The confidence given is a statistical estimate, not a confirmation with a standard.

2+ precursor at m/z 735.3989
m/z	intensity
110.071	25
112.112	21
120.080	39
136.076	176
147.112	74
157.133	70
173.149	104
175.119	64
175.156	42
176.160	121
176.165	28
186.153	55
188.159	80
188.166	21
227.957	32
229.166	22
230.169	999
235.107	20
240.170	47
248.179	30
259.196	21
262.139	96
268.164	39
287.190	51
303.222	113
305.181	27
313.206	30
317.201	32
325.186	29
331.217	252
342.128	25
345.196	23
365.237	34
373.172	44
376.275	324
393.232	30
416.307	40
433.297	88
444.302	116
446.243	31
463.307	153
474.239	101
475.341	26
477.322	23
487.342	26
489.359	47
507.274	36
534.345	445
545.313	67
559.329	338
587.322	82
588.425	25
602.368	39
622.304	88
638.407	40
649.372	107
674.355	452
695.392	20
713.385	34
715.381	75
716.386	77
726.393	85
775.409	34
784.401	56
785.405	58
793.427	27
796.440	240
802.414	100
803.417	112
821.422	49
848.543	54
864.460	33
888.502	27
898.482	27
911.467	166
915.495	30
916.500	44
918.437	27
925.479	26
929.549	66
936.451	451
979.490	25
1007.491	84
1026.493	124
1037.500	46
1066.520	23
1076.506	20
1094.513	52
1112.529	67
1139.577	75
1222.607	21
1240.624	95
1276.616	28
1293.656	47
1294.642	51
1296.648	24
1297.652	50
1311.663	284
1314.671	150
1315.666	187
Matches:
* (tmt)-SLDETFDGK(tmt), high, 98%
Modifications: a TMT 6/10/11-plex tag on the N-terminus and a TMT 6/10/11-plex tag on K9 | Chemical formula: C59[13C]8H106N12[15N]2O22 | Calculated mass: 1468.7815 Da | Share of listed intensity explained: 28% | Cleavages seen: 6 of 8 | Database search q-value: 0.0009 | Measured neutral mass: 1468.783 Da
Annotation: 120.080 is Imm-F | 230.169 is whole tag | 317.201 is b1 | 376.275 is y1 | 433.297 is y2 | 545.313 is b3 | 674.355 is b4 | 695.392 is y4 | 726.393 is precursor-H2O++ | 775.409 is b5 | 796.440 is y5 | 925.479 is y6 | 1037.500 is b7 | 1066.520 is a8 | 1076.506 is b8-H2O | 1094.513 is b8

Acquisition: Sample source (organism): Drosophila melanogaster. Experimental condition: material: embryos; time: 18-24 h after egg laying; extract: anti-HA immunoprecipitation; mixed conditions: BRWD3-HA IP and Oregon-R control IP, 3 replicates each. Proteins were cut into peptides with trypsin. Instrument: Orbitrap Fusion, HCD.